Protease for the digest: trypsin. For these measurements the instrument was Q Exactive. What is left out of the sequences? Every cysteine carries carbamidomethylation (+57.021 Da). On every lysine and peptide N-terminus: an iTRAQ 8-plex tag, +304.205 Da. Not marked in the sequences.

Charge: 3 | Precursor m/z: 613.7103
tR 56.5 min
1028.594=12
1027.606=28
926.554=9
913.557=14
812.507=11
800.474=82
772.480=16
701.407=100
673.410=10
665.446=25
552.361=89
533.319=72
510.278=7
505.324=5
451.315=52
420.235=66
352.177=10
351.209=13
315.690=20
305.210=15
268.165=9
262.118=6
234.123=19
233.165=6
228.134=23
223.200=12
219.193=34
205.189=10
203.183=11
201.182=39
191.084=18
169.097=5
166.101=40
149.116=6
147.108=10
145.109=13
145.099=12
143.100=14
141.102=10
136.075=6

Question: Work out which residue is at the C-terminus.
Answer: Lysine (K)

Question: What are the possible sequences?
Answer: DLPAVINFITK, probability 99%

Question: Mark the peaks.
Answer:
* 141.102 = internal PA-CO
* 169.097 = internal PA
* 228.134 = internal IN
* 234.123 = internal NF-CO
* 262.118 = internal NF
* 268.165 = internal PAV
* 305.210 = cleaved tag
* 420.235 = b1
* 451.315 = y1
* 505.324 = a2
* 533.319 = b2
* 552.361 = y2
* 665.446 = y3
* 673.410 = a4
* 701.407 = b4
* 772.480 = a5
* 800.474 = b5
* 812.507 = y4
* 913.557 = b6
* 926.554 = y5
* 1027.606 = b7

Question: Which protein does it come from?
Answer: Lipase (lipa, A0A7M3THG3), residues 160 to 170.

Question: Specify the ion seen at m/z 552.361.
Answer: m/z 552.361 represents y2, namely the last 2 residues (TK), charge 1+.

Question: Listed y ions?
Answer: y1, y2, y3, y4 and y5.